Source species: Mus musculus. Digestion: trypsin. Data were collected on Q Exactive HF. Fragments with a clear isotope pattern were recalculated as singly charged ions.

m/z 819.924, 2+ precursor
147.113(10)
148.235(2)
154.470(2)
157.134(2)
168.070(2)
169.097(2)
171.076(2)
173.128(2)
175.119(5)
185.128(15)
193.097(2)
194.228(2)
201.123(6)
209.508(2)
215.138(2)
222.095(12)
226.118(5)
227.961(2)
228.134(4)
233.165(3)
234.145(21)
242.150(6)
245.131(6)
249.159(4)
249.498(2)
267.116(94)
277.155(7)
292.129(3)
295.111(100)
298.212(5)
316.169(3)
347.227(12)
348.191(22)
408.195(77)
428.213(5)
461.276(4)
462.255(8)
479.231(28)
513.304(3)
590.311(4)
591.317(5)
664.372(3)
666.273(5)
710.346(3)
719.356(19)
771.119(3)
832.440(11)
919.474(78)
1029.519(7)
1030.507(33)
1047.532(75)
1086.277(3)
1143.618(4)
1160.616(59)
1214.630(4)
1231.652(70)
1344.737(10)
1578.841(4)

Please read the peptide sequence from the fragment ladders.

The precursor, m/z 819.924 with charge state 2+, has neutral mass 1637.833 Da.

Series: y; read from: C-terminus; start: water plus a proton (19.018):
y1 147.113: +128.095 = K
y2 234.145: +87.032 = S
y3 347.227: +113.082 = L/I
y4 462.255: +115.028 = D
y5 590.311: +128.056 = Q
y6 719.356: +129.045 = E
y7 832.440: +113.084 = L/I
y8 919.474: +87.034 = S
y9 1047.532: +128.058 = Q
y10 1160.616: +113.084 = L/I
y11 1231.652: +71.036 = A
y12 1344.737: +113.085 = L/I
From the last y ion up to MH+: 294.10 = a gap that may be F + M(+15.99), or M + Y (this step gives no order)

Reading the b ions from the N-terminus, with a proton (1.007) as the start:
b2 295.111: +294.104 = a gap that may be F + M(+15.99), or M + Y (this step gives no order)
b3 408.195: +113.084 = L/I
b4 479.231: +71.036 = A

The steps fix <294.104>LALQSLEQDLSK, where a mass stands for residues that they leave open. L is written for L/I.

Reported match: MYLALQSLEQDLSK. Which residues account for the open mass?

MY accounts for the 294.104 gap (calc. 294.104).
The peptide's calculated mass is 1637.833 Da.

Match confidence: 99%
Peak identities:
y1	147.113
int(LA-CO)	157.134
int(SL-CO)	173.128
int(LA)	185.128
int(SL)	201.123
y2	234.145
int(LQ)	242.150
int(YL-CO)	249.159
a2	267.116
int(YL)	277.155
b2	295.111
int(LAL)	298.212
y3	347.227
int(YLA)	348.191
b3	408.195
int(YLAL)	461.276
y4	462.255
b4	479.231
y5	590.311
y6	719.356
y7	832.440
y8	919.474
y9-H2O	1029.519
y9-NH3	1030.507
y9	1047.532
y10	1160.616
y11-NH3	1214.630
y11	1231.652
y12	1344.737